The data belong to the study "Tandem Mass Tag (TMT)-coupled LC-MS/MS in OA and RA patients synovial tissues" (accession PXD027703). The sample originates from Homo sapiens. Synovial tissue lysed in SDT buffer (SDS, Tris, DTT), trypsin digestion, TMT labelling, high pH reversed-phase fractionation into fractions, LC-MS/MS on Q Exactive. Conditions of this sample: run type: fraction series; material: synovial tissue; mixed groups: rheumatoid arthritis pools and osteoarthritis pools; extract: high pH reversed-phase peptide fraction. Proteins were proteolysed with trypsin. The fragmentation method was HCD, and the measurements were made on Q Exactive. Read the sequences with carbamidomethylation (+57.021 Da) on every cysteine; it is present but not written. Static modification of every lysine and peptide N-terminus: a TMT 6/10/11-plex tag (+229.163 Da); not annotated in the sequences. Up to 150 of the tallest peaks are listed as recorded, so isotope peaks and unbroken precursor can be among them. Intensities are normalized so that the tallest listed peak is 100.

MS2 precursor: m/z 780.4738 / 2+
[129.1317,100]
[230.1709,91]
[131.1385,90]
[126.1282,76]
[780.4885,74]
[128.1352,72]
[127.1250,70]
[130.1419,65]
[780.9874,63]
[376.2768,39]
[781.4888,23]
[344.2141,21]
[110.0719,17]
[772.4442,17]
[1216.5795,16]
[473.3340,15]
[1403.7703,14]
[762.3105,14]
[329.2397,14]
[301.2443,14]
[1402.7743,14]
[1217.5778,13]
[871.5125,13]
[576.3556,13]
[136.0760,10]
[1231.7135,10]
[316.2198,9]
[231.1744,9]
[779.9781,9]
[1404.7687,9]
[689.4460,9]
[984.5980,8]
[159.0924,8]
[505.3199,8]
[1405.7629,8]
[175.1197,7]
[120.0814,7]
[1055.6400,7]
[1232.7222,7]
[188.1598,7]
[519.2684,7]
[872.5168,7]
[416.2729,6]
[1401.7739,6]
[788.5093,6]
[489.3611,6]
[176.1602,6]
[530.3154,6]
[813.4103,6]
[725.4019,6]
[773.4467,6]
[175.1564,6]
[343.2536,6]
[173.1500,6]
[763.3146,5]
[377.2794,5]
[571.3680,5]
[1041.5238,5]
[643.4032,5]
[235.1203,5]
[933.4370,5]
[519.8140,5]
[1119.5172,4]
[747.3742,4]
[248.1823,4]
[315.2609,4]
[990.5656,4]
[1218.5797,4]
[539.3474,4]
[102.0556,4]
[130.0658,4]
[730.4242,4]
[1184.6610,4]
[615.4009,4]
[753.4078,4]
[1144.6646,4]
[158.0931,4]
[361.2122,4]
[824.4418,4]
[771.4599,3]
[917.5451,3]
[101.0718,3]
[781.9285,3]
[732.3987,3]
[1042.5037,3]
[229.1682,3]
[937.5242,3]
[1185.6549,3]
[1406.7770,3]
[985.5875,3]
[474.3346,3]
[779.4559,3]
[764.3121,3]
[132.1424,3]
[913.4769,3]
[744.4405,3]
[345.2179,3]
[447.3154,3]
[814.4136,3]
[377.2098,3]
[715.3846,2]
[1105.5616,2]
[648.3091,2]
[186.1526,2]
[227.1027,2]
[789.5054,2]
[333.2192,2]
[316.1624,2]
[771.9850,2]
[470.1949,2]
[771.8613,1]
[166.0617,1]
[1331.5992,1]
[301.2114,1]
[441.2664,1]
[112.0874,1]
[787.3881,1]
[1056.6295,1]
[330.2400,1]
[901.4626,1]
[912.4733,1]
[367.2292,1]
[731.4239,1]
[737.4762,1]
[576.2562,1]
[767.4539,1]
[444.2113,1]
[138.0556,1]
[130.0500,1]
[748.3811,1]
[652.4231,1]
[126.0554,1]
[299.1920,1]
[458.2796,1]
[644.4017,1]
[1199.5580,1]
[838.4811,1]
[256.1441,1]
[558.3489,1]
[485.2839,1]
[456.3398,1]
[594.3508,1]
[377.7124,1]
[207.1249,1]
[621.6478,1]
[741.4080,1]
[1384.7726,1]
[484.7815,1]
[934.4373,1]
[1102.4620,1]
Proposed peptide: VSGGLEVLAEK
Confidence: 99%
PTMs: only the fixed ones | Elemental formula: C64[13C]8H124N14[15N]2O21 | Calculated mass: 1558.9336 Da | Precursor error: -0.4 ppm | Intensity explained: 56% | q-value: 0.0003
Peak annotations:
102.06  Imm-E
126.13  reporter
127.13  reporter
128.14  reporter
129.13  reporter
130.14  reporter
131.14  reporter
132.14  reporter M+1
230.17  intact tag
231.17  intact tag M+1
301.24  a1
329.24  b1
330.24  b1 M+1
376.28  y1
377.28  y1 M+1
416.27  b2
505.32  y2
530.32  b4
558.35  y3-18
576.36  y3
615.40  a5
643.40  b5
644.40  b5 M+1
689.45  y4
772.44  b6
773.45  b6 M+1
788.51  y5
789.51  y5 M+1
871.51  b7
872.52  b7 M+1
917.55  y6
984.60  b8
1055.64  b9
1231.71  y10
1232.72  y10 M+1